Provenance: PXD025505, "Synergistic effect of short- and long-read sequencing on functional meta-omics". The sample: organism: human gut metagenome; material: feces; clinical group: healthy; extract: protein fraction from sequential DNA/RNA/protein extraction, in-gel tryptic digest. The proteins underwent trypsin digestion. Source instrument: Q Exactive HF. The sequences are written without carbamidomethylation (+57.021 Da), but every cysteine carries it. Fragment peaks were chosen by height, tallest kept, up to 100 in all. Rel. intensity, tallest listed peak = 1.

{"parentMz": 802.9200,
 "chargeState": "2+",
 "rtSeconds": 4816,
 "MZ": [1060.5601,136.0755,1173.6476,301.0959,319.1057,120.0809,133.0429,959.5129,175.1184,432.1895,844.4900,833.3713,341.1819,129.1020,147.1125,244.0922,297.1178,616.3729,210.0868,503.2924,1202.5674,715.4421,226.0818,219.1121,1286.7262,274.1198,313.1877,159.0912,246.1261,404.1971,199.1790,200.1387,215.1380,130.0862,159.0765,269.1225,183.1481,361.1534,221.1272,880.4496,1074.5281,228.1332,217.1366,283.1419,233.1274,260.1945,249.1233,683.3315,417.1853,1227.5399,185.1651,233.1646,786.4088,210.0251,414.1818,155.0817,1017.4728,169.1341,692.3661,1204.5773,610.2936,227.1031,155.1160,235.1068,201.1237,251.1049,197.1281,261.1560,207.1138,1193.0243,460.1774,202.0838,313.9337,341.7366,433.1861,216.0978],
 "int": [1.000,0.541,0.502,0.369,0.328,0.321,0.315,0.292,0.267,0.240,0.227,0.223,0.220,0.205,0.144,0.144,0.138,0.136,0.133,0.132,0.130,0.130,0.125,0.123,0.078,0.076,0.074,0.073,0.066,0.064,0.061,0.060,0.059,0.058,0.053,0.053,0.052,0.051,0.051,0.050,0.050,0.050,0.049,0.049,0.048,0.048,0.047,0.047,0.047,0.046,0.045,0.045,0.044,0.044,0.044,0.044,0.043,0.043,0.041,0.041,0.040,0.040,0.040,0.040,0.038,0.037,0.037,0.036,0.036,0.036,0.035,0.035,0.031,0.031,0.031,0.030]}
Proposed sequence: ASCLITDEVINTIR
ID confidence: toss-up, 50%
Alternatives: ASCLITDEVINTLR [toss-up, 50%]
The I/L forms fit the peaks equally well.
Measured neutral mass: 1603.825 Da
Interpreted peaks (first sequence):
133.04  immonium C(cam)
159.08  b2
175.12  y1
197.13  internal IT-H2O
200.14  internal IN-CO
215.14  internal IT
216.10  internal NT
228.13  internal IN
246.13  internal CL-CO
274.12  internal CL
301.10  b3-H2O
319.11  b3
361.15  internal SCL
404.20  a4
414.18  b4-H2O
432.19  b4
503.29  y4
616.37  y5
715.44  y6
844.49  y7
959.51  y8
1060.56  y9
1173.65  y10
1286.73  y11